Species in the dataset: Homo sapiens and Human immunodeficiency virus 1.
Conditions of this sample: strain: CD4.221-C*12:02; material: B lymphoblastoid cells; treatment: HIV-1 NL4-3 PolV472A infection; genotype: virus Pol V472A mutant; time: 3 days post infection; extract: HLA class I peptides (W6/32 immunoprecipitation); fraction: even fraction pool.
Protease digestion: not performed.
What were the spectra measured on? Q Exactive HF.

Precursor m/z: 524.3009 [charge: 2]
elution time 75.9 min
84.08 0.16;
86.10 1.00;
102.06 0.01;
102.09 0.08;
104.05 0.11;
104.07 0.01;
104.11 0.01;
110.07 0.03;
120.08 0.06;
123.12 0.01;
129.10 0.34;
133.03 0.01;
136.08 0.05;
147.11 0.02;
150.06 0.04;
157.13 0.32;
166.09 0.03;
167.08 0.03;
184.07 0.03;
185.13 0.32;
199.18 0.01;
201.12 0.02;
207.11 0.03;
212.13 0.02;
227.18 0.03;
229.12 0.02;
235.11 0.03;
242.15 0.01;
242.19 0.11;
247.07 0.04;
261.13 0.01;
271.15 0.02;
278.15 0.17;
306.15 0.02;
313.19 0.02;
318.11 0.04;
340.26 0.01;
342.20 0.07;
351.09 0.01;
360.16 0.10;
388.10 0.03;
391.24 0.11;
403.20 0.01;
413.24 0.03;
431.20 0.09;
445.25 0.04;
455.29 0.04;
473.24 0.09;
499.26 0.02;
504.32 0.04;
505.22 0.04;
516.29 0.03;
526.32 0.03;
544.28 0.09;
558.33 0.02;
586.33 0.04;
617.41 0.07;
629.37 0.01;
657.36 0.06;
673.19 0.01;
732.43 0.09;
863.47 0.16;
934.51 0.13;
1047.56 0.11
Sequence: IAMDLILKM
Posterior probability: 99%
Calculated monoisotopic mass: 1046.5868 Da
Mass error: +0.4 ppm
Matched intensity: 74%
Cleavages seen: 8 of 8
From protein: Structural maintenance of chromosomes protein 6 (SMC6, Q96SB8)
Protein positions: 1028-1036
Organism: Homo sapiens
Observed mass: 1046.587 Da
Matched peaks: 84.08 immonium K-NH3; 86.10 immonium L/I; 104.05 immonium M; 150.06 y1; 157.13 a2; 185.13 b2; 199.18 internal LI-CO; 201.12 internal DL-CO; 227.18 internal LI; 229.12 internal DL; 242.19 internal LK; 247.07 internal MD; 261.13 y2-NH3; 278.15 y2; 318.11 internal AMD; 340.26 internal LIL; 342.20 internal DLI; 360.16 internal MDL; 391.24 y3; 403.20 a4; 431.20 b4; 455.29 internal DLIL; 473.24 internal MDLI; 504.32 y4; 516.29 a5; 544.28 b5; 617.41 y5; 629.37 a6; 657.36 b6; 732.43 y6; 863.47 y7; 934.51 y8